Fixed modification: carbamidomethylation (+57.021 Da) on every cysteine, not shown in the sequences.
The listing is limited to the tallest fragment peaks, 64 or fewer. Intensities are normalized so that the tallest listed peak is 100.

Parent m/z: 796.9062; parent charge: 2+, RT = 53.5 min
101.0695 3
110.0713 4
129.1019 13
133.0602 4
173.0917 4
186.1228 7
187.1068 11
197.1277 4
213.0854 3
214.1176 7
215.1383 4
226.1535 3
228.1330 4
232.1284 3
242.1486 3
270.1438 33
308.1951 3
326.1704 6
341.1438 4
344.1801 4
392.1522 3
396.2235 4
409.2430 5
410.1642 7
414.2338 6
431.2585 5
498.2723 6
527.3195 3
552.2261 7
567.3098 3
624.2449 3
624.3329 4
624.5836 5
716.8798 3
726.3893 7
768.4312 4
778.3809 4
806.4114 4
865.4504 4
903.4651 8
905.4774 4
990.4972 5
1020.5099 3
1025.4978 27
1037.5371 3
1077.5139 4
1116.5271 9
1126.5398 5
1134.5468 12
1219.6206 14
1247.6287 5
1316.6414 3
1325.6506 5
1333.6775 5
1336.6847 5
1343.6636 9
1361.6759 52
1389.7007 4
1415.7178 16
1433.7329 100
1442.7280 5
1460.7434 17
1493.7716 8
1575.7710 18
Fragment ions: 133.0602 (y1) | 232.1284 (y2) | 1037.5371 (y10) | 341.1438 (b4) | 903.4651 (b9) | 990.4972 (b10) | 1134.5468 (b12) | 1247.6287 (b13) | 1361.6759 (b14) | 1460.7434 (b15) | 214.1176 (y2-H2O) | 1020.5099 (y10-NH3) | 1336.6847 (y13-NH3) | 410.1642 (b5-H2O) | 1343.6636 (b14-H2O) | 1442.7280 (b15-H2O) | 1333.6775 (a14) | 414.2338 (int(TSKP)) | 101.0695 (immonium Q) | 110.0713 (immonium H)
Peptide call: [-17.0265]-QAGTSKPLHSSGINVN
Match confidence: 0.99
PTMs: cyclisation to pyroglutamate on the N-terminus
Precursor mass error: +1.5 ppm
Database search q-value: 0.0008
From protein: Caprin-1 (Caprin1, Q60865)
Measured neutral mass: 1591.798 Da
Order not shown by the fragments: Q1-T4, S5-K6, P7-H9, S11-G12

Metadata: The sample was taken from Mus musculus. Proteolytic digestion was not part of the sample preparation. Data acquired on Q Exactive.